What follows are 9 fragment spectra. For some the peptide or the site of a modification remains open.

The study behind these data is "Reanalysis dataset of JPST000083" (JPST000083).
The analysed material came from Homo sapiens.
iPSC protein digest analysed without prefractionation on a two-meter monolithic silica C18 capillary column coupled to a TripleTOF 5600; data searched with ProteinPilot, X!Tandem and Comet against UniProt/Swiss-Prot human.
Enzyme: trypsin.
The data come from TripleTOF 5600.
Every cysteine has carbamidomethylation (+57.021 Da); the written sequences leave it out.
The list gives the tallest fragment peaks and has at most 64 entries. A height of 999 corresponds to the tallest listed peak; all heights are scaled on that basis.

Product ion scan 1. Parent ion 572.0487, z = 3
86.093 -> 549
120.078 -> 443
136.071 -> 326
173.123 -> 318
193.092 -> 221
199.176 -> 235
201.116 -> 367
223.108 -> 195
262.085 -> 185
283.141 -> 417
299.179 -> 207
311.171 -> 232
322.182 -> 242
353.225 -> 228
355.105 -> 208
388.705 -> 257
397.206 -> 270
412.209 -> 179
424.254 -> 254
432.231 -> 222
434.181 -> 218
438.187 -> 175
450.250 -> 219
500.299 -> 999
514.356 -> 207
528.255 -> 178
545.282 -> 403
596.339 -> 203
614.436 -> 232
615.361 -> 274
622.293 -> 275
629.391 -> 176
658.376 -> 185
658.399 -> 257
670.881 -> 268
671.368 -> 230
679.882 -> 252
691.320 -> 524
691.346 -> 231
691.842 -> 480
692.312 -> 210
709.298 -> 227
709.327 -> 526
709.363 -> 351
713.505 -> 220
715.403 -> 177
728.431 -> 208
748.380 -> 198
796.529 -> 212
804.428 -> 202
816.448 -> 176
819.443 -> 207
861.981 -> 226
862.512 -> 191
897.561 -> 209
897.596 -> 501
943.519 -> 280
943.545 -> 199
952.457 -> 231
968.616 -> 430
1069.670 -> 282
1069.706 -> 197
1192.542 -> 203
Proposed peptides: none found

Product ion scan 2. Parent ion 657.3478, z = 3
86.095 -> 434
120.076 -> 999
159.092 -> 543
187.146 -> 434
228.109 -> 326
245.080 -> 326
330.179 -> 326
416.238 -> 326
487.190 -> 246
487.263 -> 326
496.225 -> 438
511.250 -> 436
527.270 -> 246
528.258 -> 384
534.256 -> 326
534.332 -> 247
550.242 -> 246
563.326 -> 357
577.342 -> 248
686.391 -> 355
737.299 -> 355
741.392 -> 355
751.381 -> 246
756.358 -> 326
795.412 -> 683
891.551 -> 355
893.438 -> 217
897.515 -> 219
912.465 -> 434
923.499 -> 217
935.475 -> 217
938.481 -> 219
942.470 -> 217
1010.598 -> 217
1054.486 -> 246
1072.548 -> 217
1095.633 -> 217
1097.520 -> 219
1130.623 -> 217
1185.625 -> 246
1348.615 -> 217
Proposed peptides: unidentified

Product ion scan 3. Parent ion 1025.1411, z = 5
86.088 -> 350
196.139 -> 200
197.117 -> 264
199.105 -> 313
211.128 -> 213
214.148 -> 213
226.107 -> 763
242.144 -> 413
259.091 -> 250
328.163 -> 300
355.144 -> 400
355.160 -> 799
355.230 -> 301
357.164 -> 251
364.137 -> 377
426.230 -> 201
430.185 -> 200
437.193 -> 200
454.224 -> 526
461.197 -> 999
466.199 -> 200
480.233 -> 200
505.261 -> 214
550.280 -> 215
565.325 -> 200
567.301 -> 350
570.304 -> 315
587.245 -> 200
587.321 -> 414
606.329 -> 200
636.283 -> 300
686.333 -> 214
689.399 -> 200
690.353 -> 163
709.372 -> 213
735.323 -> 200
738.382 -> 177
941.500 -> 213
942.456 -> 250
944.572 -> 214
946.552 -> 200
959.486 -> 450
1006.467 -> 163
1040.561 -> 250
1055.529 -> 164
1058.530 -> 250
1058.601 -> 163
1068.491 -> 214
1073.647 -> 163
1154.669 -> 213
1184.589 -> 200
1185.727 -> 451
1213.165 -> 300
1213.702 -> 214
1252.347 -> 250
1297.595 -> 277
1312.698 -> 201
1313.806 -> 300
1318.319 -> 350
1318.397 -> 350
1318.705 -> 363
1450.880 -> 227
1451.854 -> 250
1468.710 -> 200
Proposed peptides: no confident match

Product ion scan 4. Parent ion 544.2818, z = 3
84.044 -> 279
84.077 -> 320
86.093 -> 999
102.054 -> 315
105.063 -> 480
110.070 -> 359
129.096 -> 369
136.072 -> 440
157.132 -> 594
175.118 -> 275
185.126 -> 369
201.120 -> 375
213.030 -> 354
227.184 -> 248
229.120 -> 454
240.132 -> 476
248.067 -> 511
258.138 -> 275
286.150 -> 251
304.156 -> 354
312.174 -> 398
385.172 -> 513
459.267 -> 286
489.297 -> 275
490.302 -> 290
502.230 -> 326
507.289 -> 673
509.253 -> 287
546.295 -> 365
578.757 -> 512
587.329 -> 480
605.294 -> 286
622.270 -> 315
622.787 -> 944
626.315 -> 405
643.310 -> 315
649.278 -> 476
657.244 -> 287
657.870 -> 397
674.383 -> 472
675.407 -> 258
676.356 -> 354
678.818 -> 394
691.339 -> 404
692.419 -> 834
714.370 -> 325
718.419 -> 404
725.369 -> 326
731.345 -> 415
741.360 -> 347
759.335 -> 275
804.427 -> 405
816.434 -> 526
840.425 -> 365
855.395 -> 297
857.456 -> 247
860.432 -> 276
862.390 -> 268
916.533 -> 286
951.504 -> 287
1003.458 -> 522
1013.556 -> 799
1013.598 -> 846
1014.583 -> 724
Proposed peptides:
* SCGSLLPELKLEER (tentative, 55%)
Labelled peaks: 175.12 (y1+), 304.16 (y2+), 546.30 (y4+), 674.38 (y5+), 1013.56 (y8+), 507.29 (y8++), 248.07 (b2+), 286.15 (y2-H2O+), 84.04 (Imm-E-H2O), 86.09 (Imm-L/I), 102.05 (Imm-E)

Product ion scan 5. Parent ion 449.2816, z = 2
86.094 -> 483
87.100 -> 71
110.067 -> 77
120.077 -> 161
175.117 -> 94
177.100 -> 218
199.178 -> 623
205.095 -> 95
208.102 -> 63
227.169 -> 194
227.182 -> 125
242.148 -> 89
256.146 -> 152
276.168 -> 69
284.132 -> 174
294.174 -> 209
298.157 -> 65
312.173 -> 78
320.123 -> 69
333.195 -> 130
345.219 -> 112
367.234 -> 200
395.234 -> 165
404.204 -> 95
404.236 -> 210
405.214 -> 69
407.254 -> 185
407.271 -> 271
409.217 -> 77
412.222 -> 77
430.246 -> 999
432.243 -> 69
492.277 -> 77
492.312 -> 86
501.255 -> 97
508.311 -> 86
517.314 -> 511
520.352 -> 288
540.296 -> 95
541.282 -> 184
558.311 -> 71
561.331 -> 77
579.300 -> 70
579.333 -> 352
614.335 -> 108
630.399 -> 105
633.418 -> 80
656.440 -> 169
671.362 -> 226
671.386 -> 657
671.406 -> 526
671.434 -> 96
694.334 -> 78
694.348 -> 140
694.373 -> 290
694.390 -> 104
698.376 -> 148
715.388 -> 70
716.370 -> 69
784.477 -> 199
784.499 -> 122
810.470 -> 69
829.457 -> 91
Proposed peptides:
* LILQPWK (good, 90%)
Monoisotopic mass: 896.5484 Da; Bonds covered: 5 of 6; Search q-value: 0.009; Protein: Tuftelin-interacting protein 11 (TFIP11, Q9UBB9)
Labelled peaks: 333.20 (y2+), 430.25 (y3+), 558.31 (y4+), 671.39 (y5+), 784.48 (y6+), 540.30 (y4-H2O+), 541.28 (y4-NH3+), 199.18 (a2+), 86.09 (Imm-L/I)

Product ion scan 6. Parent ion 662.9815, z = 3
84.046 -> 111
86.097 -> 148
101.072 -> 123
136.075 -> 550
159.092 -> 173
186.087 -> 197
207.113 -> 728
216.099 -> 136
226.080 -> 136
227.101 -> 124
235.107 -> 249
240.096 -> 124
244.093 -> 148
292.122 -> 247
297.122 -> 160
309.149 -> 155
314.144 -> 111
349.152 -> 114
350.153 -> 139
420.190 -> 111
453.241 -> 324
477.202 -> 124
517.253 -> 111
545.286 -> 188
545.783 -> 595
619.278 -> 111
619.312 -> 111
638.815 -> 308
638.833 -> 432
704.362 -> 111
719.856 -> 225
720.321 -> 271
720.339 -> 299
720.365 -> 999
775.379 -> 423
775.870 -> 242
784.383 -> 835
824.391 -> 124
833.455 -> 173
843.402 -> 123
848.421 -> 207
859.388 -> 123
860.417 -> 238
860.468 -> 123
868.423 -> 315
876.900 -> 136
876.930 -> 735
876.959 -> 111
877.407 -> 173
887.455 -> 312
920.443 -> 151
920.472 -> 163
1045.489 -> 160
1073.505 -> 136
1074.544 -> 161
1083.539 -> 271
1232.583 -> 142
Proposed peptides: not identified

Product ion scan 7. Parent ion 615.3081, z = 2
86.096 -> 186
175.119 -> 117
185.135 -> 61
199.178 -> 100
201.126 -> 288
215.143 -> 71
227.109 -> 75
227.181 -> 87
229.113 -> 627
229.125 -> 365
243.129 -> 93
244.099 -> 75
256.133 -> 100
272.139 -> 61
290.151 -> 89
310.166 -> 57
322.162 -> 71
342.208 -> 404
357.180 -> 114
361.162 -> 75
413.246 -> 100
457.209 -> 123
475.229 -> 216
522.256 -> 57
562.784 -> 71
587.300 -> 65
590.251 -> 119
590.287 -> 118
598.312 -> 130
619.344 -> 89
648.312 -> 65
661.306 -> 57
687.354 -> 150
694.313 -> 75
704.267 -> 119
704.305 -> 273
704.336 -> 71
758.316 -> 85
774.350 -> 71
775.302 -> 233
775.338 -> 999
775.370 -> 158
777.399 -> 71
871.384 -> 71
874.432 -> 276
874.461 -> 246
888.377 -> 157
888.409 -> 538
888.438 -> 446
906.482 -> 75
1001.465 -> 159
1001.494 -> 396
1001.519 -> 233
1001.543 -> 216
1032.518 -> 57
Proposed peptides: unassigned

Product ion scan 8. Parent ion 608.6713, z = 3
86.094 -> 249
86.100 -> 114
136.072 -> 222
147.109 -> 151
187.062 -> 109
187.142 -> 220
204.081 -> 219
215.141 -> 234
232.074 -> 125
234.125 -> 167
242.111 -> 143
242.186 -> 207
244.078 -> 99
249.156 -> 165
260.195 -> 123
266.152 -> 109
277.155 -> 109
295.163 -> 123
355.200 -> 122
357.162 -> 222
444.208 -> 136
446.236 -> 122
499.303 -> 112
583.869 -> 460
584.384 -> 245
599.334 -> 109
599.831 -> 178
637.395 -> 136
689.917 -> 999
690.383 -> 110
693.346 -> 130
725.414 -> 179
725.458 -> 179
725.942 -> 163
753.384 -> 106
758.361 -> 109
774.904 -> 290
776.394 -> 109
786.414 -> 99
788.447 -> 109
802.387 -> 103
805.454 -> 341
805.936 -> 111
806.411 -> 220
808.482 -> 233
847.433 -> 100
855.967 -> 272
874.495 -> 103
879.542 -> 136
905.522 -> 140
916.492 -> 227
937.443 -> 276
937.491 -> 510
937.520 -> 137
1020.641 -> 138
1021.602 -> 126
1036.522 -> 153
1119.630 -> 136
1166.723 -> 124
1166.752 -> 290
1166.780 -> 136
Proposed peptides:
* LTCAPDPSTVRPVAVLK (good, 85%)
Monoisotopic mass: 1822.9975 Da; Bonds covered: 6 of 16; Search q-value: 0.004; Protein: Leukocyte receptor cluster member 8 (LENG8, Q96PV6)
Labelled peaks: 260.20 (y2+), 1166.72 (y11+), 583.87 (y11++), 689.92 (y13++), 725.41 (y14++), 805.45 (y15++), 855.97 (y16++), 215.14 (b2+), 242.19 (y2-H2O+), 357.16 (b3-H2O+), 187.14 (a2+), 86.09 (Imm-L/I)

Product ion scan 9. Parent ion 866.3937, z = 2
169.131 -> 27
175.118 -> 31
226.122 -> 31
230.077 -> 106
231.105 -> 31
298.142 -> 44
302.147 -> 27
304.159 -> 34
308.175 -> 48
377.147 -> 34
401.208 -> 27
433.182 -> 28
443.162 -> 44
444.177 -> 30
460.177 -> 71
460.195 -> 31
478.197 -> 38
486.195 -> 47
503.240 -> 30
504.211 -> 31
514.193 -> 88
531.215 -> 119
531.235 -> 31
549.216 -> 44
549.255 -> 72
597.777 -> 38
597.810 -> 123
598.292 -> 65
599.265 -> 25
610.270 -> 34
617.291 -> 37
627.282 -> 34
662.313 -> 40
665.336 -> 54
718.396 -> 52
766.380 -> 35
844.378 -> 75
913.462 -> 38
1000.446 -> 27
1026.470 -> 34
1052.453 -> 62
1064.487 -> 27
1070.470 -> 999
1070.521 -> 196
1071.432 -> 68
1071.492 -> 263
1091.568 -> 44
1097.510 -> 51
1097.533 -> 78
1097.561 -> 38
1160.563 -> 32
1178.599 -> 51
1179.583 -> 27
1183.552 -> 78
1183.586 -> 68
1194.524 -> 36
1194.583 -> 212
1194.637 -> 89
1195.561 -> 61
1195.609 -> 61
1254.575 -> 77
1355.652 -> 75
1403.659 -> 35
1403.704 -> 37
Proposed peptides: unknown